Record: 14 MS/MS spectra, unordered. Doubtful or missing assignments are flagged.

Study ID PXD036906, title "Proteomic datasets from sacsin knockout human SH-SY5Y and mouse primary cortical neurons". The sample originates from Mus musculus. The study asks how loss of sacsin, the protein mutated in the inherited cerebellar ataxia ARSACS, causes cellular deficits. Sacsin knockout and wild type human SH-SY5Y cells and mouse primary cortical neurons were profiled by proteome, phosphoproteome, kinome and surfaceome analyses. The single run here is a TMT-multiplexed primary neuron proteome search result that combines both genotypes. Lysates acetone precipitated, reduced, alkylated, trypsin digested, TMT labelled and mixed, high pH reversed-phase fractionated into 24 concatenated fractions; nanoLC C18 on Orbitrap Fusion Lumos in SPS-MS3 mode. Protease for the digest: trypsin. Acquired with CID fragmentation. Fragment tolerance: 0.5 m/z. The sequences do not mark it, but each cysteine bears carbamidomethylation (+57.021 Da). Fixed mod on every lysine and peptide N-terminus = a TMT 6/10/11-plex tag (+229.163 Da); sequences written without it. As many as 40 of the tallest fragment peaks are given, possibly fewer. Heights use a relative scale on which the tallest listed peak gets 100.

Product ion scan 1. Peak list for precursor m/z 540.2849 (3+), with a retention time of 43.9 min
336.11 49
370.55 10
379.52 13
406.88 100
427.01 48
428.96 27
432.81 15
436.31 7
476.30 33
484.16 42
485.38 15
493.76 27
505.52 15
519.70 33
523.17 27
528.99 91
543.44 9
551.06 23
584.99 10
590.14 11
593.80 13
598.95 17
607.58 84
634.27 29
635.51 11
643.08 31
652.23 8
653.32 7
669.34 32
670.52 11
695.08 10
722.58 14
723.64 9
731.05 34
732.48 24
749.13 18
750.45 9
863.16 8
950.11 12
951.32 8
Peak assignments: 634.27 -> y(5) | 749.13 -> y(6) | 863.16 -> y(7) | 669.34 -> b(4) | 493.76 -> b(7)^2 | 551.06 -> b(8)^2 | 607.58 -> b(9)^2 | 643.08 -> b(10)^2 | 652.23 -> b(4)-17 | 427.01 -> b(6)-18^2 | 484.16 -> b(7)-18^2 | 670.52 -> b(4) 13C
Proposed sequence: VVIQSNDDIACR [90%]
Modifications: only the fixed ones
Calculated monoisotopic mass: 1617.8347 Da
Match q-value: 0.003
Neutral mass: 1617.833 Da

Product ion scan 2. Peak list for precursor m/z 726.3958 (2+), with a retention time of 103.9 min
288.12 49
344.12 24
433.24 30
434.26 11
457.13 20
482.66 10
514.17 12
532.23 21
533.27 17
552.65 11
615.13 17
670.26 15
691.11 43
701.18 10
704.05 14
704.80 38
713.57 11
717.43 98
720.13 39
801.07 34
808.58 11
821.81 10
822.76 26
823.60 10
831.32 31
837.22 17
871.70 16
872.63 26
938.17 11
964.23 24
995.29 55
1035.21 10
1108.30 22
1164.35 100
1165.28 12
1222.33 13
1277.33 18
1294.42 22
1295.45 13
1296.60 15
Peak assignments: 288.12 -> y(2) | 837.22 -> y(6) | 938.17 -> y(7) | 995.29 -> y(8) | 1108.30 -> y(9) | 344.12 -> b(1) | 457.13 -> b(2) | 514.17 -> b(3) | 615.13 -> b(4) | 801.07 -> b(5) | 964.23 -> b(6) | 1035.21 -> b(7) | 1164.35 -> b(8) | 1277.33 -> b(9) | 717.43 -> parent-18^2 | 1165.28 -> b(8) 13C
Proposed sequence: NLGTWYAELR [99%]
Modifications: only the fixed ones
Calculated monoisotopic mass: 1450.7772 Da
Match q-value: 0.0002
Neutral mass: 1450.777 Da

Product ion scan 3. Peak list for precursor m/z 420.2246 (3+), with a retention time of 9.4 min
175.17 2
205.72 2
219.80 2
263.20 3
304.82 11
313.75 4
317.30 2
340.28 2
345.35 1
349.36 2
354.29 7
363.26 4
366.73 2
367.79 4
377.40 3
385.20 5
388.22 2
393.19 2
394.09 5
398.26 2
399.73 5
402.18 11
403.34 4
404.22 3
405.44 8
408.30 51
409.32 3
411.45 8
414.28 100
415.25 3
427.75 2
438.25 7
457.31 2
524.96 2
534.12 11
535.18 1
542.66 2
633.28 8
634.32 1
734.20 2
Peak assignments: 534.12 -> y(4) | 633.28 -> y(5) | 734.20 -> y(6) | 367.79 -> y(6)^2 | 411.45 -> y(7)^2 | 438.25 -> b(2) | 219.80 -> b(2)^2 | 263.20 -> b(3)^2 | 313.75 -> b(4)^2 | 363.26 -> b(5)^2 | 542.66 -> b(8)^2 | 388.22 -> y(3)-17 | 402.18 -> y(7)-18^2 | 304.82 -> b(4)-18^2 | 414.28 -> parent-18^3 | 535.18 -> y(4) 13C | 634.32 -> y(5) 13C
Proposed sequence: AHSTVETER [99%]
Modifications: only the fixed ones
Calculated monoisotopic mass: 1257.6516 Da
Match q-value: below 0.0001
Neutral mass: 1257.652 Da

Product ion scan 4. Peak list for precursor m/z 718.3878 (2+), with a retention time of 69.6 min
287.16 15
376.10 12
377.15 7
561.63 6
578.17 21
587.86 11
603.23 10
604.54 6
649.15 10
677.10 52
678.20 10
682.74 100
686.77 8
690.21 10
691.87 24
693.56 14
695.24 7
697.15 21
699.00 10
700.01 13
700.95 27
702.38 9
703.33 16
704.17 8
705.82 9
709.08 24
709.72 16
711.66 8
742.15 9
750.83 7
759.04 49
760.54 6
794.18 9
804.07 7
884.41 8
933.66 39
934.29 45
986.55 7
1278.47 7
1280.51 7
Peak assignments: 759.04 -> y(6) | 986.55 -> y(8) | 287.16 -> b(1) | 578.17 -> b(3) | 677.10 -> b(4) | 742.15 -> y(6)-17 | 649.15 -> a(4) | 709.08 -> parent-18^2 | 678.20 -> b(4) 13C
Proposed sequence: GYQVPPFGWR [90%]
Modifications: only the fixed ones
Calculated monoisotopic mass: 1434.7611 Da
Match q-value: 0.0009
Neutral mass: 1434.761 Da

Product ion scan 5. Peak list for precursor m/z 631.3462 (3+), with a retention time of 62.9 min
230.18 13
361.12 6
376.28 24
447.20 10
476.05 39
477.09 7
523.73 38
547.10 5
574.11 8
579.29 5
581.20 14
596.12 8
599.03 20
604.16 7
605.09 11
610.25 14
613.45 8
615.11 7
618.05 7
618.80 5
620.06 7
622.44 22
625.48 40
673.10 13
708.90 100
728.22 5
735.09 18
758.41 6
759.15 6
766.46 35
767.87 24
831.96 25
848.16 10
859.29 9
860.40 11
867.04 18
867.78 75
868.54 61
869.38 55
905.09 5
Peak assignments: 376.28 -> y(1) | 579.29 -> y(8)^2 | 673.10 -> y(10)^2 | 708.90 -> y(11)^2 | 766.46 -> y(12)^2 | 361.12 -> b(1) | 476.05 -> b(2) | 547.10 -> b(3) | 604.16 -> b(4) | 735.09 -> b(5) | 848.16 -> b(6) | 905.09 -> b(7) | 574.11 -> b(9)^2 | 728.22 -> y(4)-17 | 625.48 -> parent-18^3 | 477.09 -> b(2) 13C
Proposed sequence: MDAGMIGNQVNRK [99%]
Modifications: only the fixed ones
Calculated monoisotopic mass: 1891.0174 Da
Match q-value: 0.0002
Neutral mass: 1891.017 Da

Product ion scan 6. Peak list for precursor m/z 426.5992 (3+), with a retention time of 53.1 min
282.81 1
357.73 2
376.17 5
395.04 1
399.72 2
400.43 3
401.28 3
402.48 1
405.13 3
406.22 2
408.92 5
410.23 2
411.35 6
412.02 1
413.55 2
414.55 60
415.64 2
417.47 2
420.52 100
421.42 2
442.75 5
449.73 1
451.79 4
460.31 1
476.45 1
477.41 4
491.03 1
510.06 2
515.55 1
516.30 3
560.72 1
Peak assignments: 376.17 -> y(1) | 477.41 -> y(2) | 357.73 -> b(5)^2 | 401.28 -> b(6)^2 | 451.79 -> b(7)^2 | 516.30 -> a(3) | 420.52 -> parent-18^3
Proposed sequence: TVNIGSTK [90%]
Modifications: only the fixed ones
Calculated monoisotopic mass: 1276.7756 Da
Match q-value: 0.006
Neutral mass: 1276.776 Da

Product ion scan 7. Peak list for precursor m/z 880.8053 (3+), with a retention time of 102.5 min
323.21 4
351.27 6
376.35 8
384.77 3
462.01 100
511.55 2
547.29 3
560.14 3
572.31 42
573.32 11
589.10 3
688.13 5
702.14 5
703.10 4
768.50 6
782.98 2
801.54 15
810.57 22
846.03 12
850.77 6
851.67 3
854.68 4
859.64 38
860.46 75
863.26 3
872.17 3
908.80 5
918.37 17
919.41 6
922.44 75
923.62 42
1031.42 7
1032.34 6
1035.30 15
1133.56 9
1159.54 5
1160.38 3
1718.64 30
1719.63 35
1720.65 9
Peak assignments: 376.35 -> y(1) | 572.31 -> y(3) | 768.50 -> y(5) | 384.77 -> y(5)^2 | 922.44 -> y(7) | 462.01 -> y(7)^2 | 511.55 -> y(8)^2 | 918.37 -> b(6) | 1031.42 -> b(7) | 1159.54 -> b(8) | 688.13 -> b(10)^2 | 810.57 -> b(12)^2 | 1718.64 -> b(13) | 859.64 -> b(13)^2 | 1035.30 -> b(17)^2 | 1133.56 -> b(19)^2 | 801.54 -> b(12)-18^2 | 850.77 -> b(13)-18^2 | 547.29 -> a(3) | 573.32 -> y(3) 13C | 919.41 -> b(6) 13C | 923.62 -> y(7) 13C | 1032.34 -> b(7) 13C | 1160.38 -> b(8) 13C | 1719.63 -> b(13) 13C
Proposed sequence: ESEETIIQTDEDVPGPVPVK [90%]
Modifications: only the fixed ones
Calculated monoisotopic mass: 2639.3947 Da
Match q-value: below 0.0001
Neutral mass: 2639.394 Da

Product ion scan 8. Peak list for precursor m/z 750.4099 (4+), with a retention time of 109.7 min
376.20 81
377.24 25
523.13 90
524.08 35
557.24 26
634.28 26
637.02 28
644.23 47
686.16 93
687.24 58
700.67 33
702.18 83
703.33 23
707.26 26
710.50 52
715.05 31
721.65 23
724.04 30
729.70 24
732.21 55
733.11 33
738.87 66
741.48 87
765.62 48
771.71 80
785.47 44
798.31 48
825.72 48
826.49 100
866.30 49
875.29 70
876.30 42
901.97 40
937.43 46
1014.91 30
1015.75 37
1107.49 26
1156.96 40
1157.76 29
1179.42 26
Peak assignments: 376.20 -> y(1) | 523.13 -> y(2) | 686.16 -> y(3) | 785.47 -> y(4) | 634.28 -> y(9)^2 | 798.31 -> y(12)^2 | 557.24 -> b(3) | 644.23 -> b(4) | 741.48 -> b(5) | 702.18 -> b(11)^2 | 866.30 -> b(14)^2 | 901.97 -> b(15)^2 | 1014.91 -> b(17)^2 | 1107.49 -> b(19)^2 | 1156.96 -> b(20)^2 | 377.24 -> y(1) 13C | 524.08 -> y(2) 13C
Proposed sequence: DLVSPEDFDGVTNLALINAVYFK [90%]
Modifications: only the fixed ones
Calculated monoisotopic mass: 2997.6105 Da
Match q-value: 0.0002
Neutral mass: 2997.610 Da

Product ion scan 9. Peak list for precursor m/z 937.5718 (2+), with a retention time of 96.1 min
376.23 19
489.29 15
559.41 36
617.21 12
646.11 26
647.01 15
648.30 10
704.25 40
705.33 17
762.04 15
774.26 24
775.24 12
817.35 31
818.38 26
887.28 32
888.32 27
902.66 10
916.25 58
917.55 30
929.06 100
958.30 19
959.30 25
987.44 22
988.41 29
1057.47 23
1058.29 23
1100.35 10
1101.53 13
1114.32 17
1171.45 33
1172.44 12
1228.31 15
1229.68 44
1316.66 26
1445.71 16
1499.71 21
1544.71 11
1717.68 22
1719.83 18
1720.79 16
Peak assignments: 376.23 -> y(1) | 489.29 -> y(2) | 617.21 -> y(3) | 704.25 -> y(4) | 817.35 -> y(5) | 916.25 -> y(6) | 987.44 -> y(7) | 1171.45 -> y(9) | 646.11 -> b(4) | 774.26 -> b(6) | 887.28 -> b(7) | 958.30 -> b(8) | 1057.47 -> b(9) | 705.33 -> y(4) 13C | 775.24 -> b(6) 13C | 1172.44 -> y(9) 13C
Proposed sequence: TVESGALAVLSQLK [99%]
Modifications: only the fixed ones
Calculated monoisotopic mass: 1873.1290 Da
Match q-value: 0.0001
Neutral mass: 1873.129 Da

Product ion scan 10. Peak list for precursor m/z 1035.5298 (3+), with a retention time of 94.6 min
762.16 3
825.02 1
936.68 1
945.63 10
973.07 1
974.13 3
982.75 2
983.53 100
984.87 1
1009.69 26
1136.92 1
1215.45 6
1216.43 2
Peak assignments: 945.63 -> y(17)^2 | 1215.45 -> b(9) | 1216.43 -> b(9) 13C
Proposed sequence: NGTLFPEQVPSGPGFGEAGAEWVGDK [60%]
Neutral mass: 3103.568 Da

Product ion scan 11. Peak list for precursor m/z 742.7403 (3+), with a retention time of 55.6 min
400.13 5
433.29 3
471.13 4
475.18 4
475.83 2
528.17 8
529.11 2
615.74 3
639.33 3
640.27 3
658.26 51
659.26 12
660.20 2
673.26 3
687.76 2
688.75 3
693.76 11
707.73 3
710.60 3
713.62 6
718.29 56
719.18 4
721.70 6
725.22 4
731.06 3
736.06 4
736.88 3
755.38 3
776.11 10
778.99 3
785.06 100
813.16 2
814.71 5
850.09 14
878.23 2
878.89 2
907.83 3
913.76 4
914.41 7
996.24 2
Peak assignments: 400.13 -> y(4) | 471.13 -> y(5) | 528.17 -> y(6) | 639.33 -> y(15)^2 | 687.76 -> y(16)^2 | 785.06 -> y(18)^2 | 658.26 -> b(4) | 755.38 -> b(5) | 850.09 -> b(16)^2 | 640.27 -> b(4)-18 | 776.11 -> y(18)-18^2 or y(18)-17^2 | 529.11 -> y(6) 13C | 659.26 -> b(4) 13C
Proposed sequence: LESVPPPPPSPSAAAAGAPGAR [90%]
Modifications: only the fixed ones
Calculated monoisotopic mass: 2225.2007 Da
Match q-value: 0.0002
Neutral mass: 2225.199 Da

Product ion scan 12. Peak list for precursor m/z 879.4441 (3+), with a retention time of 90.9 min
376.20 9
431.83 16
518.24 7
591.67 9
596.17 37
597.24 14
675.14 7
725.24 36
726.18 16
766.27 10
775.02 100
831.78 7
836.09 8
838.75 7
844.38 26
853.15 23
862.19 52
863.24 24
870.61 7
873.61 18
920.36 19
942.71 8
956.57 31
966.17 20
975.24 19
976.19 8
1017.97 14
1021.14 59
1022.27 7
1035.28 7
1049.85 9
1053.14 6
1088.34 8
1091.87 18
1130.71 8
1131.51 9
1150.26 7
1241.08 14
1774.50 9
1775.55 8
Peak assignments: 376.20 -> y(1) | 596.17 -> y(3) | 725.24 -> y(4) | 862.19 -> y(5) | 431.83 -> y(5)^2 | 975.24 -> y(6) | 1088.34 -> y(7) | 853.15 -> b(5) | 966.17 -> b(6) | 1053.14 -> b(7) | 775.02 -> b(11)^2 | 831.78 -> b(12)^2 | 1774.50 -> b(13) | 956.57 -> b(14)^2 | 1021.14 -> b(15)^2 | 1049.85 -> b(16)^2 | 1131.51 -> b(17)^2 | 844.38 -> y(5)-18 | 1035.28 -> b(7)-18 | 766.27 -> b(11)-17^2 or b(11)-18^2 | 873.61 -> parent-18^3 | 597.24 -> y(3) 13C | 726.18 -> y(4) 13C | 863.24 -> y(5) 13C | 976.19 -> y(6) 13C | 1775.55 -> b(13) 13C
Proposed sequence: DNCAYISFYNALLHEGYK [99%]
Modifications: only the fixed ones
Calculated monoisotopic mass: 2635.3147 Da
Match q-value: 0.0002
Neutral mass: 2635.310 Da

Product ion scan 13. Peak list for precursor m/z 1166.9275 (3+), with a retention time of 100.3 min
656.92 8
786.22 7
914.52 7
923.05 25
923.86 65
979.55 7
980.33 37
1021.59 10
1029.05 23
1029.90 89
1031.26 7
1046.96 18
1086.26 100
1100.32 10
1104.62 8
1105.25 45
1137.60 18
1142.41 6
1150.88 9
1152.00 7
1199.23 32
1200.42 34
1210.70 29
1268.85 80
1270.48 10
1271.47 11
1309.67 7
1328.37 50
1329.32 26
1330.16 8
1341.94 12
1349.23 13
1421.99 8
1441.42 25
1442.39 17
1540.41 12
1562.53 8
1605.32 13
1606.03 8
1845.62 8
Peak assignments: 1199.23 -> y(10) | 1328.37 -> y(11) | 1441.42 -> y(12) | 1540.41 -> y(13) | 1200.42 -> y(21)^2 | 786.22 -> b(5) | 1100.32 -> b(8) | 1270.48 -> b(10) | 1845.62 -> b(15) | 923.86 -> b(15)^2 | 980.33 -> b(16)^2 | 1029.90 -> b(17)^2 | 1086.26 -> b(18)^2 | 1150.88 -> b(19)^2 | 1605.32 -> b(27)-18^2 | 1329.32 -> y(11) 13C | 1442.39 -> y(12) 13C
Proposed sequence: LDNTIQDAGLYQGQVLVIEPQNEDGTWPR [90%]
Modifications: only the fixed ones
Calculated monoisotopic mass: 3497.7630 Da
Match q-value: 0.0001
Neutral mass: 3497.761 Da

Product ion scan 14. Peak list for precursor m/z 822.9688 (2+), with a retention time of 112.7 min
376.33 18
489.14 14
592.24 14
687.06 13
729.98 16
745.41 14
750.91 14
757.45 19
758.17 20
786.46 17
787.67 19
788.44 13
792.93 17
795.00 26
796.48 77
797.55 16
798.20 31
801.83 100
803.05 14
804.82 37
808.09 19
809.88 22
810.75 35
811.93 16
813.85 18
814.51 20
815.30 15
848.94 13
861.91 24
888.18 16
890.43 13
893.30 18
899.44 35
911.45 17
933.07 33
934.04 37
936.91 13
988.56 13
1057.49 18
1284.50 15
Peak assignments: 1057.49 -> y(10) | 1284.50 -> y(12) | 489.14 -> b(2) | 813.85 -> parent-18^2
Proposed sequence: MQVAVQAAESLLR [90%]
Modifications: only the fixed ones
Calculated monoisotopic mass: 1643.9232 Da
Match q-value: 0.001
Neutral mass: 1643.923 Da